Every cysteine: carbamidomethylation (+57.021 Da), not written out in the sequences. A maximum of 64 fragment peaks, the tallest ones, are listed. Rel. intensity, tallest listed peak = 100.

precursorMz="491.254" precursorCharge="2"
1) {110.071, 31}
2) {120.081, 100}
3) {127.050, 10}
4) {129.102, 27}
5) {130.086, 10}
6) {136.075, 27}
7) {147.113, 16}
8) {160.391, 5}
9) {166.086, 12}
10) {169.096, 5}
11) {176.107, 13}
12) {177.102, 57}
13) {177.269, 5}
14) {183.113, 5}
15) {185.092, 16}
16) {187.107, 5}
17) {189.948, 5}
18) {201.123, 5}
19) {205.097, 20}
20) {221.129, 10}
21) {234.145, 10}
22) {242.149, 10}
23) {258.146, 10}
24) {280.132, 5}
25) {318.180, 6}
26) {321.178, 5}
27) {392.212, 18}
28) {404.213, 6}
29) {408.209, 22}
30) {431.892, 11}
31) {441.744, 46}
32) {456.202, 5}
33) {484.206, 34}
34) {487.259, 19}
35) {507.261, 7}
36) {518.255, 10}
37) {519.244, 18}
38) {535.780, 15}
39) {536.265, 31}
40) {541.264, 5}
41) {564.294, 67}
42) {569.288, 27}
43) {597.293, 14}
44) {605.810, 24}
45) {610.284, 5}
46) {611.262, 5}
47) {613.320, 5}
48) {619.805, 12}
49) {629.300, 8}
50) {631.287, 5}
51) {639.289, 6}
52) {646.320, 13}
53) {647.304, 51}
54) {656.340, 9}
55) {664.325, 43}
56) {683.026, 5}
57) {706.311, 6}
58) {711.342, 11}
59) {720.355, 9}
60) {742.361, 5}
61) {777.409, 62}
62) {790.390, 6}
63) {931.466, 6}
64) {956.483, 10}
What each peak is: 120.081 F immonium, 129.102 y(1)-H2O, 130.086 y(1)-NH3, 147.113 y(1), 177.102 a(2), 205.097 b(2), 234.145 y(2), 242.149 LQ internal, 318.180 b(3), 321.178 y(3), 408.209 y(4), 518.255 y(5)-H2O, 519.244 y(5)-NH3, 536.265 y(5), 646.320 y(6)-H2O, 647.304 y(6)-NH3, 664.325 y(6), 777.409 y(7)
Top candidate: GFLQQSSSK
Posterior probability: 99%
Other candidates: -
Elemental formula: C42H68N12O15 | Share of listed intensity explained: 47% | Backbone bonds with an ion: 7 of 8 | Protein match: Sodium-coupled neutral amino acid transporter 3 (Slc38a3, Q9JHZ9) | Position in protein: 46-54 | Neutral mass: 980.493 Da | Order not shown by the fragments: G1-F2

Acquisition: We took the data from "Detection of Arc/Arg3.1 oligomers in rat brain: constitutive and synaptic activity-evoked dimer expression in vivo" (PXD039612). The sample analysed here came from Rattus norvegicus. The proteins underwent trypsin digestion. Acquisition details: instrument Orbitrap Exploris 480, fragmentation HCD.